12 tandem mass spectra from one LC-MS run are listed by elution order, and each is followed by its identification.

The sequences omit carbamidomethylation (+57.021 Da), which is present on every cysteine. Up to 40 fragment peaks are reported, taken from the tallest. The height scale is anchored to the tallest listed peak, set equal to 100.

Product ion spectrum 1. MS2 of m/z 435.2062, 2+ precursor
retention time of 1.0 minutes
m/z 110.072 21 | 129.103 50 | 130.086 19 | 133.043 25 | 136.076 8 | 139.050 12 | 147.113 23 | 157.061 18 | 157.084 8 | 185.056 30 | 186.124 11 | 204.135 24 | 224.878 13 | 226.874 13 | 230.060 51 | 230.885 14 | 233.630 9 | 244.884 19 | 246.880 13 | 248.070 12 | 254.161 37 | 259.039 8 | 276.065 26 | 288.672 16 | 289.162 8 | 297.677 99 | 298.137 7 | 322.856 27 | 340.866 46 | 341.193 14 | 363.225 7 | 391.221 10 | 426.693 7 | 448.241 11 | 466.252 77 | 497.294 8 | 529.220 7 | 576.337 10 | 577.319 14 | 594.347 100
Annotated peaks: 110.072 immonium H, 129.103 y1-H2O, 130.086 y1-NH3, 133.043 a1, 147.113 y1, 186.124 y2-H2O, 204.135 y2, 248.070 a2, 254.161 internal-PR, 276.065 b2, 289.162 y5-NH3(2+), 297.677 y5(2+), 341.193 y3, 391.221 internal-PRH, 426.693 precursor-NH3(2+), 448.241 internal-PRHG, 497.294 y4, 529.220 b4, 577.319 y5-NH3, 594.347 y5
Candidate peptides:
#1 CDPRHGK	99%

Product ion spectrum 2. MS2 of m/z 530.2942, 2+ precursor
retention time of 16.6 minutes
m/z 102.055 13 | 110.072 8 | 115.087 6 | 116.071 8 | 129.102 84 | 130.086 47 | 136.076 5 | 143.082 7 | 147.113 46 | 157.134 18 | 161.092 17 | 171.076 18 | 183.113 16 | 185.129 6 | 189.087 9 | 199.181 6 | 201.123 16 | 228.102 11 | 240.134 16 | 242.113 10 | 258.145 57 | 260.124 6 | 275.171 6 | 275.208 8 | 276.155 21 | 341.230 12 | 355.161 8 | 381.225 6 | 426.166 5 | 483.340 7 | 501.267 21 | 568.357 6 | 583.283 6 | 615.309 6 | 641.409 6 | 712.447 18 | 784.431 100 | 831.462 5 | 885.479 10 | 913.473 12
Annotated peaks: 102.055 immonium E, 129.102 y1-H2O, 130.086 y1-NH3, 147.113 y1, 157.134 a2, 185.129 b2, 258.145 y2-H2O, 276.155 y2, 341.230 b3, 381.225 b4-NH3, 568.357 b6, 784.431 b8, 885.479 a9, 913.473 b9
Candidate peptides:
#1 AIRGLGTDEK	99%

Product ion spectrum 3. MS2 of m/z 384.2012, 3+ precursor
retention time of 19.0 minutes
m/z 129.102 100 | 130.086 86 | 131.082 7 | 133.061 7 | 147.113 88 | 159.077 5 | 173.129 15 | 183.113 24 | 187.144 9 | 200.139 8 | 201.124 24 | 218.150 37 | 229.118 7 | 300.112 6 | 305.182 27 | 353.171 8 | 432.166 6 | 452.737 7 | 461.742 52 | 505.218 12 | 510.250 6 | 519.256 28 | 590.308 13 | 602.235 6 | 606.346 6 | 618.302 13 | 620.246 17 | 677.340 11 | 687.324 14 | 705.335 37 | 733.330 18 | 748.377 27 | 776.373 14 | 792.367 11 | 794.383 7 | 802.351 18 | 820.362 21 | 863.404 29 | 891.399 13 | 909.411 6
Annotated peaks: 129.102 y1-H2O, 130.086 y1-NH3, 131.082 internal-SA-CO, 147.113 y1, 159.077 internal-SA, 200.139 y2-H2O, 201.124 a2, 218.150 y2, 229.118 b2, 305.182 y3, 432.166 internal-DCR, 452.737 y8-H2O(2+), 461.742 y8(2+), 505.218 internal-CRTS, 510.250 y9-H2O(2+), 519.256 y9(2+), 606.346 y6, 705.335 a6, 733.330 b6
Candidate peptides:
#1 LDCRTSLSAK	99%

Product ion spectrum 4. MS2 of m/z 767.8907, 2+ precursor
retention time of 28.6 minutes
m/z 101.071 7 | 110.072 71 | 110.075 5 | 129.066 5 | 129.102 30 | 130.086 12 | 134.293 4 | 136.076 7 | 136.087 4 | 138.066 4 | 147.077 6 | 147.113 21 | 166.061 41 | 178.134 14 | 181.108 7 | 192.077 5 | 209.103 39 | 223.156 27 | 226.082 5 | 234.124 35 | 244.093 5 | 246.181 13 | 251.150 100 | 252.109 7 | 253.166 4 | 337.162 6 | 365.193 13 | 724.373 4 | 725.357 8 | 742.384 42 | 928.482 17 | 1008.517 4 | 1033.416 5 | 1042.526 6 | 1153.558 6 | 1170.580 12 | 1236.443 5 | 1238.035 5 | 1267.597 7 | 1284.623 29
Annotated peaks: 101.071 immonium Q, 110.072 immonium H, 129.066 y1-H2O, 147.077 y1, 223.156 a2, 251.150 b2, 252.109 internal-HN, 365.193 b3, 724.373 y7-H2O, 725.357 y7-NH3, 742.384 y7, 928.482 y9, 1042.526 y10, 1153.558 y11-NH3, 1170.580 y11, 1267.597 y12-NH3, 1284.623 y12
Candidate peptides:
#1 LHNQNSVPRDGLGQ	90%

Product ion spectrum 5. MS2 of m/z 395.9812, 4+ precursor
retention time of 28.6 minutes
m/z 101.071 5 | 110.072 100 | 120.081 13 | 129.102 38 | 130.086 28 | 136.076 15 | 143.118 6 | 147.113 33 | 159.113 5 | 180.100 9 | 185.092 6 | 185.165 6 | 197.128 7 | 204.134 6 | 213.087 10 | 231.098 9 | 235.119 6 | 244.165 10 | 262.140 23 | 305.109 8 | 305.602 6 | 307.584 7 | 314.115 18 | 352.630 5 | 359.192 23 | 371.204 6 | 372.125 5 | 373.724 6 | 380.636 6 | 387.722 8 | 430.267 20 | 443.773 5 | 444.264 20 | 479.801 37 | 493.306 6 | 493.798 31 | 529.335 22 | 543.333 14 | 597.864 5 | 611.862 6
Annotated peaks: 101.071 a1, 110.072 immonium H, 129.102 y1-H2O, 130.086 y1-NH3, 136.076 immonium Y, 147.113 y1, 180.100 y3(2+), 185.092 internal-PD-CO, 213.087 internal-PD, 235.119 internal-HP, 262.140 y2, 359.192 y3, 387.722 b6(2+), 444.264 b7(2+), 493.798 b8(2+), 543.333 b9(2+), 611.862 b10(2+)
Candidate peptides:
#1 QYRRAVLVVHPDK	99%

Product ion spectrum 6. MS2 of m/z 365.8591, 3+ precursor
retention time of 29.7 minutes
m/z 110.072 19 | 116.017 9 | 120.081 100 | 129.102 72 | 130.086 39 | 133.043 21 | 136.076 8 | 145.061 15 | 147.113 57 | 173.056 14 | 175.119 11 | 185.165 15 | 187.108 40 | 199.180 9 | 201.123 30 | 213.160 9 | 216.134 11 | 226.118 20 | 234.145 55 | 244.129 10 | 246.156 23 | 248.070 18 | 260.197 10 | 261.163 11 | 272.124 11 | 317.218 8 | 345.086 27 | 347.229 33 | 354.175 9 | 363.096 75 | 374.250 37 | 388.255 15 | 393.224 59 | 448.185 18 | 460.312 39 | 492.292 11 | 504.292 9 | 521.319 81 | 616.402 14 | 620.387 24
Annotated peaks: 120.081 immonium F, 129.102 y1-H2O, 130.086 y1-NH3, 133.043 a1, 147.113 y1, 185.165 internal-IV-CO, 213.160 internal-IV, 248.070 b2, 261.163 y4(2+), 345.086 b3-H2O, 363.096 b3, 374.250 y3, 504.292 y4-NH3, 521.319 y4, 620.387 y5
Candidate peptides:
#1 CSDIVFARK	99%

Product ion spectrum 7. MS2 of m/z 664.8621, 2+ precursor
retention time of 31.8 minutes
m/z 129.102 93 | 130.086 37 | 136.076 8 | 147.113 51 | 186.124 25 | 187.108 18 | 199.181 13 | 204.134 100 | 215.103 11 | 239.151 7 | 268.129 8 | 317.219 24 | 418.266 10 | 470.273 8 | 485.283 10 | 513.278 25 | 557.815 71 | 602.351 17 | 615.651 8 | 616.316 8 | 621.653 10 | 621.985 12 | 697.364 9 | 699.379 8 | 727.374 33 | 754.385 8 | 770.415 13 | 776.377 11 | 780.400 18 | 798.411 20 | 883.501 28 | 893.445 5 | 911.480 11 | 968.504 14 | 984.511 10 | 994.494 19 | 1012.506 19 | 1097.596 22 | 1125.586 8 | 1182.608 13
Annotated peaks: 129.102 y1-H2O, 130.086 y1-NH3, 147.113 y1, 186.124 y2-H2O, 187.108 a2, 204.134 y2, 215.103 b2, 317.219 y3, 418.266 y4, 470.273 b4, 513.278 internal-VRQE, 557.815 y10(2+), 602.351 y6, 699.379 a6, 727.374 b6, 893.445 b8-H2O, 984.511 a9, 994.494 b9-H2O, 1012.506 b9, 1097.596 y10-NH3, 1125.586 b10, 1182.608 b11
Candidate peptides:
#1 VDVRQEPSTLGK	99%

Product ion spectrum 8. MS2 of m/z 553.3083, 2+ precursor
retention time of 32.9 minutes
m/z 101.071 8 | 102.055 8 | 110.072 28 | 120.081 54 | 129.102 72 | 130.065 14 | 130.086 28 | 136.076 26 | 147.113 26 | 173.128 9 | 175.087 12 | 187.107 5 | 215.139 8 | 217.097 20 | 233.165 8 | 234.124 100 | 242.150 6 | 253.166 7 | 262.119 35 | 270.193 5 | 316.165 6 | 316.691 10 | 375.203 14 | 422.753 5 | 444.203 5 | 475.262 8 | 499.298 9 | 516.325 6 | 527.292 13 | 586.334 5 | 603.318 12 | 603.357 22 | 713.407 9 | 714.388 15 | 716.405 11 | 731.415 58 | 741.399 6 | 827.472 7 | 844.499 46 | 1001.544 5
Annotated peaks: 101.071 immonium Q, 120.081 immonium F, 129.102 y1-H2O, 130.086 y1-NH3, 147.113 y1, 187.107 internal-SV, 234.124 a2, 242.150 internal-IQ, 262.119 b2, 375.203 b3, 422.753 y7(2+), 499.298 y4-NH3, 516.325 y4, 586.334 y5-NH3, 603.357 y5, 713.407 y6-H2O, 714.388 y6-NH3, 731.415 y6, 827.472 y7-NH3, 844.499 y7
Candidate peptides:
#1 NFIQSVRNK	99%

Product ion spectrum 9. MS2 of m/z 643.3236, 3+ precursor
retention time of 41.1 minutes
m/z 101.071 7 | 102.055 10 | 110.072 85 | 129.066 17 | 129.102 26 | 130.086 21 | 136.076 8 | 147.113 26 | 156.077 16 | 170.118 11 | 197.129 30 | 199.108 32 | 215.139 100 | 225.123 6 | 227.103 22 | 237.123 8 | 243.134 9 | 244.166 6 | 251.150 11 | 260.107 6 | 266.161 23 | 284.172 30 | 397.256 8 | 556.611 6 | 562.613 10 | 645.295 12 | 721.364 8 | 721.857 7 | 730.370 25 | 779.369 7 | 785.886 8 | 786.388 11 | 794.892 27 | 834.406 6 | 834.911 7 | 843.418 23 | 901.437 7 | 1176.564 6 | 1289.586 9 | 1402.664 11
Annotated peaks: 101.071 immonium Q, 102.055 a1, 110.072 immonium H, 129.102 y1-H2O, 130.086 y1-NH3, 147.113 y1, 199.108 internal-PE-CO, 215.139 a2, 225.123 b2-H2O, 227.103 internal-PE, 243.134 b2, 251.150 internal-LH, 260.107 internal-QM, 266.161 y2-H2O, 284.172 y2, 397.256 y3, 562.613 y14(3+), 721.364 y12-H2O(2+), 721.857 y12-NH3(2+), 730.370 y12(2+), 785.886 y13-H2O(2+), 786.388 y13-H2O(2+) isotope, 794.892 y13(2+), 834.406 y14-H2O(2+), 834.911 y14-NH3(2+), 843.418 y14(2+), 1402.664 b12
Candidate peptides:
#1 EIPETTRTSQMQELHK	90%

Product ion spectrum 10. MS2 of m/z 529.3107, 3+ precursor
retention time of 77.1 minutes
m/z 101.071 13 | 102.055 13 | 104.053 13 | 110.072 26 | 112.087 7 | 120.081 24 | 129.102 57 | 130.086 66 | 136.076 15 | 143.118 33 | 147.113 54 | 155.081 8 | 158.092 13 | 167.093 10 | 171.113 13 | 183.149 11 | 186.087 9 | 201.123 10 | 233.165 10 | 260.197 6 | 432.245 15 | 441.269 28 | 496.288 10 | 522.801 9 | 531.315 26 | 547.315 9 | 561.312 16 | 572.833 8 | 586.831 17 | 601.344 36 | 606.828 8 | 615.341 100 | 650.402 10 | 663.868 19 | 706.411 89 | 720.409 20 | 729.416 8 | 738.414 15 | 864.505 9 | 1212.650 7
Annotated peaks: 101.071 immonium Q, 112.087 immonium R-NH3, 129.102 y1-H2O, 130.086 y1-NH3, 136.076 immonium Y, 143.118 a2, 147.113 y1, 155.081 internal-GP, 158.092 internal-QG-CO, 171.113 b2, 186.087 internal-QG, 260.197 y2, 441.269 b8(2+), 522.801 b9(2+), 586.831 b10(2+), 606.828 b11-NH3(2+), 615.341 b11(2+), 663.868 b12(2+), 720.409 b13(2+), 864.505 b8-NH3, 1212.650 b11-NH3
Candidate peptides:
#1 GIVRAIRDYQGPLK	99%

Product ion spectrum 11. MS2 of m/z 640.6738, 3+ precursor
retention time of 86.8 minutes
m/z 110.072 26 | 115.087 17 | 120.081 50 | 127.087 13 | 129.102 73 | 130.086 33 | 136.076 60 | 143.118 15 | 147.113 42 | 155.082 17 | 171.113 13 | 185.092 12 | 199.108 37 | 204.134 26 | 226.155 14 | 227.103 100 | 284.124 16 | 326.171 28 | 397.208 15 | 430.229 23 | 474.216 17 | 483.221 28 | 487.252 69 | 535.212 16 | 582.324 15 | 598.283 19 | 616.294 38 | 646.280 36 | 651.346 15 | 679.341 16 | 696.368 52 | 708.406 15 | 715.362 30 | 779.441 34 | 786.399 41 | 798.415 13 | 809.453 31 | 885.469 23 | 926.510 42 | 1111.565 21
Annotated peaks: 127.087 a2, 129.102 y1-H2O, 130.086 y1-NH3, 143.118 internal-VA-CO, 147.113 y1, 155.082 b2, 171.113 internal-VA, 199.108 internal-PE-CO, 204.134 y2, 226.155 internal-PK, 227.103 internal-PE, 284.124 internal-EGP, 326.171 internal-PEV, 397.208 internal-PEVA, 430.229 y4, 487.252 y5, 582.324 b6, 598.283 y6-H2O, 616.294 y6, 679.341 b7-NH3, 696.368 b7, 715.362 y7, 786.399 y8, 809.453 b8, 885.469 y9, 1111.565 y11
Candidate peptides:
#1 GPKLDANIPEVAVEGPEGK	99%

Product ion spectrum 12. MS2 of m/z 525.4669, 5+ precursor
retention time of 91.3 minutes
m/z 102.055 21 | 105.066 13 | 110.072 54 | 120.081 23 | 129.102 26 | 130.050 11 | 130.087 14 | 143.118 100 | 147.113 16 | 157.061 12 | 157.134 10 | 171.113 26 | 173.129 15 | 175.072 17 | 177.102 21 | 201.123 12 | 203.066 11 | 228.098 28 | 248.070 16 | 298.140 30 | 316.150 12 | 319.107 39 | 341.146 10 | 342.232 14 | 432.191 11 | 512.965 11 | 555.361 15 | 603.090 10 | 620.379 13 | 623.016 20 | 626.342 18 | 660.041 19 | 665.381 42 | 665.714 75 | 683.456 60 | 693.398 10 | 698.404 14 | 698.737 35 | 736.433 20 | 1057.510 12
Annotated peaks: 102.055 immonium E, 110.072 immonium H, 120.081 immonium F, 129.102 y1-H2O, 130.087 y1-NH3, 147.113 y1, 248.070 b2, 319.107 b3, 341.146 internal-DPQ, 342.232 y6(2+), 432.191 b4, 512.965 y13(3+), 626.342 y16(3+), 683.456 y6
Candidate peptides:
#1 SCALAEDPQDLRDGFQHPARLVK	90%

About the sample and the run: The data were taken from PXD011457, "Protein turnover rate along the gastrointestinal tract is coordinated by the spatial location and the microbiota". Sample from Mus musculus. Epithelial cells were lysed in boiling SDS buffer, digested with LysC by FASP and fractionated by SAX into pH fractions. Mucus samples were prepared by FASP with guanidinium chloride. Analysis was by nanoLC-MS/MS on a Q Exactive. Experimental condition: fraction: SAX fraction pH 11. Frag. method: HCD.